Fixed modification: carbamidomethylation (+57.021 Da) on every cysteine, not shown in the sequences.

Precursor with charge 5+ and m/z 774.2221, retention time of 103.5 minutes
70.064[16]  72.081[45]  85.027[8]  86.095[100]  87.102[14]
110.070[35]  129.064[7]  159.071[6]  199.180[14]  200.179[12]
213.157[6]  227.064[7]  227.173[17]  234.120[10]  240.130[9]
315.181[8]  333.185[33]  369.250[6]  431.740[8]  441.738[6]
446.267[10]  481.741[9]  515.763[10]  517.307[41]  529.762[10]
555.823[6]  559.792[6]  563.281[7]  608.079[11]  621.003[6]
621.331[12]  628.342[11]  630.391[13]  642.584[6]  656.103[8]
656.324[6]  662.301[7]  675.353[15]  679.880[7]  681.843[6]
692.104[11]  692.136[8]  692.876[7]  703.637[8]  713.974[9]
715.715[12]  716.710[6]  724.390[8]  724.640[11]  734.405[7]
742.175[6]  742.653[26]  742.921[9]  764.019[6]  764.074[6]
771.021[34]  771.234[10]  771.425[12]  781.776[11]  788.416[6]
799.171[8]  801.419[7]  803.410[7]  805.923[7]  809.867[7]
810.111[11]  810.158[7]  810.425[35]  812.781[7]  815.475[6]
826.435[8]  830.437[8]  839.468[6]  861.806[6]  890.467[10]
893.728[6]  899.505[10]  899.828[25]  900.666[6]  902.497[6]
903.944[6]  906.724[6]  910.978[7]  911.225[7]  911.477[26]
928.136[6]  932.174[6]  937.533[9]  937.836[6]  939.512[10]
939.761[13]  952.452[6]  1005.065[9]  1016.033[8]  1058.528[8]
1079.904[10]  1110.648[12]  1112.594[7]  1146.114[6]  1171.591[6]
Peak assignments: 333.185 [y3 +GTR] | 446.267 [y4 +L] | 517.307 [y5 +A] | 630.391 [y6 +I] | 815.475 [y8 +NA] | 902.497 [y9 +S] | 826.435 [y16^2] | 764.074 [y22^3] | 861.806 [y25^3 +GVH] | 899.505 [y26^3 +L] | 227.173 [b2 +LI] | 1058.528 [b9] | 529.762 [b9^2] | 1171.591 [b10 +I] | 715.715 [b19^3] | 801.419 [b22^3 +AAD] | 1079.904 [b30^3] | 315.181 [y3-H2O] | 724.390 [y14-H2O^2] | 911.477 [b8-H2O] | 910.978 [b16-NH3^2] | 939.512 [b17-NH3^2] | 199.180 [a2] | 369.250 [int. AIAL] | 70.064 [imm(P)] | 72.081 [imm(V)] | 86.095 [imm(L/I)] | 110.070 [imm(H)]
First choice: LIYRPDNGEILGVHIFGLHAADLIHEASNAIALGTR, 0.90
Modifications: none
Molecular formula: C174H276N50O50
Calculated mass: 3866.0591 Da
Precursor error: +3.9 ppm
Bond coverage: 14 of 35
Protein match: dihydrolipoyl dehydrogenase (L484_007729, W9QVW5)
Protein positions: 490-525
Order not fixed by the main ion series: Y3-E9, G12-H14, I15-H19, A21-D22, L23-A27, N29-A30, G34-R36

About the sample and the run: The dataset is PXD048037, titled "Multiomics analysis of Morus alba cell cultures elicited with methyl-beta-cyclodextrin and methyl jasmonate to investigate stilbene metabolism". The origin of the sample is Morus alba. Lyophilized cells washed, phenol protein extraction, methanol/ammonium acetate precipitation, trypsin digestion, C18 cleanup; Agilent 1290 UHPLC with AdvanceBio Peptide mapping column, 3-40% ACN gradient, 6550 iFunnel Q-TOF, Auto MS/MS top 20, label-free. Conditions of this sample: material: suspension culture cells; extract: total protein, phenol extraction, tryptic digest; treatment: control (unelicited); time: 72 h. Protein digestion was performed with trypsin. Data were collected with CID fragmentation on 6550 iFunnel Q-TOF LC/MS.